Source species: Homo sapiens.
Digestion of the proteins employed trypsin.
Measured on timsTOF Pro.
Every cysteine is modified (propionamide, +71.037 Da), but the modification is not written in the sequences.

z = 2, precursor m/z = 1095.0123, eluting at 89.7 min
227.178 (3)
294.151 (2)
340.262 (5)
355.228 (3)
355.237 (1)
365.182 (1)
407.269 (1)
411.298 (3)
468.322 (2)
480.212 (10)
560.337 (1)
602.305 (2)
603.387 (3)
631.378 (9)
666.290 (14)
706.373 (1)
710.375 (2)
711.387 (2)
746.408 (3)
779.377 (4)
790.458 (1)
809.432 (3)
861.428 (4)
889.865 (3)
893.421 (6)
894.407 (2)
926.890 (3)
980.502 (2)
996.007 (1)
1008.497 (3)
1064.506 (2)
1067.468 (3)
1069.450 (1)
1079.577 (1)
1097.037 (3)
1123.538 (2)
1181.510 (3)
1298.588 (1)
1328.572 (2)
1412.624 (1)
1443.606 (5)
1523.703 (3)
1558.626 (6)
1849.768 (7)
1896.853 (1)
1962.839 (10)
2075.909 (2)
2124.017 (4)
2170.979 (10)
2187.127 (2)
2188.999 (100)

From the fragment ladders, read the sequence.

Neutral mass 2188.010 Da (precursor m/z 1095.0123, 2+).

y ladder as read from the C-terminus, with water plus a proton (19.018) as the base:
y2 294.151: +275.133 = perhaps F + Q, or K + M(+15.99) (order unknown)
y3 365.182: +71.031 = A
y4 480.212: +115.030 = D
y5 666.290: +186.078 = W
y6 779.377: +113.087 = L/I
y7 893.421: +114.044 = N
y8 1067.468: +174.047 = C(+71.04)
y9 1181.510: +114.042 = N
y10 1328.572: +147.062 = F
y11 1443.606: +115.034 = D
y12 1558.626: +115.020 = D
y? 1962.839: +404.213 = an unresolved gap
y? 2075.909: +113.070 = L/I
Last y -> MH+ (whole peptide): 113.11 = L/I

b ladder (N-terminus first), start = proton (1.007):
b2 227.178: +226.171 = a mass that would fit L/I + L/I
b3 340.262: +113.084 = L/I
b4 411.298: +71.036 = A
b5 468.322: +57.024 = G
b6 631.378: +163.056 = Y
b7 746.408: +115.030 = D
b8 861.428: +115.020 = D
b9 1008.497: +147.069 = F
b? 1523.703: +515.206 = an unresolved gap

What the steps support is LLLAGYDDFNCNLWDA<gap 275.133>; they leave the rest open. L stands for leucine or isoleucine, which have the same mass.

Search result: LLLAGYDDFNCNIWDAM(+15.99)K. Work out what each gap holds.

275.133 = M(+15.99)K (calculated 275.130)
The peptide's calculated mass is 2187.997 Da.

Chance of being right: 99%
Matched peaks: 227.178 [b2], 294.151 [y2], 340.262 [b3], 355.237 [internal LLAG], 365.182 [y3], 411.298 [b4], 468.322 [b5], 480.212 [y4], 603.387 [a6], 631.378 [b6], 666.290 [y5], 746.408 [b7], 779.377 [y6], 861.428 [b8], 889.865 [y14++], 893.421 [y7], 1008.497 [b9], 1067.468 [y8], 1181.510 [y9], 1328.572 [y10], 1443.606 [y11], 1523.703 [b13], 1558.626 [y12], 1849.768 [y15], 1962.839 [y16], 2075.909 [y17], 2188.999 [precursor]